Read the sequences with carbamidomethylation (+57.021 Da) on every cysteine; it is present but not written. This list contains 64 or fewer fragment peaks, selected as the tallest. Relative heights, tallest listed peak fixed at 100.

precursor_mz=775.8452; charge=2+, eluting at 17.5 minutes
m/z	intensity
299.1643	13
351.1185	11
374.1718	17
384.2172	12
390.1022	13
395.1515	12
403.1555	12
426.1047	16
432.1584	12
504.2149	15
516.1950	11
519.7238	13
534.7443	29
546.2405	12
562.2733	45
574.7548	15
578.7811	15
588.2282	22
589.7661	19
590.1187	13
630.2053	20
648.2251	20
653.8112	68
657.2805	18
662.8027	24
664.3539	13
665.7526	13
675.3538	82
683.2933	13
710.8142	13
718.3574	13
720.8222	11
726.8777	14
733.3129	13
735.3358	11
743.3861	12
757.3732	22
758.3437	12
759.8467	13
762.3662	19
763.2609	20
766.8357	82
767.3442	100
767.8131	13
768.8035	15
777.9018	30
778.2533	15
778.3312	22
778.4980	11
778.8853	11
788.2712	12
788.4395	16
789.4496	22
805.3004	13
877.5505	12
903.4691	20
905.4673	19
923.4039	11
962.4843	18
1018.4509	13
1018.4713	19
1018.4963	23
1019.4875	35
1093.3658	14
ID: EDCKDDILINCR 99%
PTMs: only the fixed ones | Formula: C61H103N19O24S2 | Monoisotopic mass: 1549.6865 Da | Precursor mass error: -6.9 ppm | Observed mass: 1549.676 Da | Order not shown by the fragments: E1-D2, C3-K4, I9-R12
Peak labels:
299.1643	13	unknown
351.1185	11	unknown
374.1718	17	unknown
384.2172	12	unknown
390.1022	13	unknown
395.1515	12	unknown
403.1555	12	unknown
426.1047	16	unknown
432.1584	12	y3-NH3
504.2149	15	unknown
516.1950	11	unknown
519.7238	13	unknown
534.7443	29	unknown
546.2405	12	unknown
562.2733	45	y4
574.7548	15	unknown
578.7811	15	unknown
588.2282	22	unknown
589.7661	19	unknown
590.1187	13	unknown
630.2053	20	unknown
648.2251	20	b5
653.8112	68	y10++
657.2805	18	unknown
662.8027	24	unknown
664.3539	13	unknown
665.7526	13	unknown
675.3538	82	y5
683.2933	13	unknown
710.8142	13	unknown
718.3574	13	unknown
720.8222	11	unknown
726.8777	14	unknown
733.3129	13	unknown
735.3358	11	unknown
743.3861	12	unknown
757.3732	22	unknown
758.3437	12	unknown
759.8467	13	unknown
762.3662	19	unknown
763.2609	20	b6
766.8357	82	prec-H2O++
767.3442	100	prec-H2O++ 13C
767.8131	13	unknown
768.8035	15	unknown
777.9018	30	unknown
778.2533	15	unknown
778.3312	22	unknown
778.4980	11	unknown
778.8853	11	unknown
788.2712	12	unknown
788.4395	16	y6
789.4496	22	unknown
805.3004	13	unknown
877.5505	12	unknown
903.4691	20	y7
905.4673	19	unknown
923.4039	11	unknown
962.4843	18	unknown
1018.4509	13	unknown
1018.4713	19	unknown
1018.4963	23	y8
1019.4875	35	unknown
1093.3658	14	unknown

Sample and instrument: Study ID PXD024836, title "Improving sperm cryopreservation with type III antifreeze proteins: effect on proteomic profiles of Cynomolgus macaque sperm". Recorded for this sample: organism: Macaca fascicularis; material: sperm. Proteins were digested with trypsin. Acquisition was done on timsTOF Pro.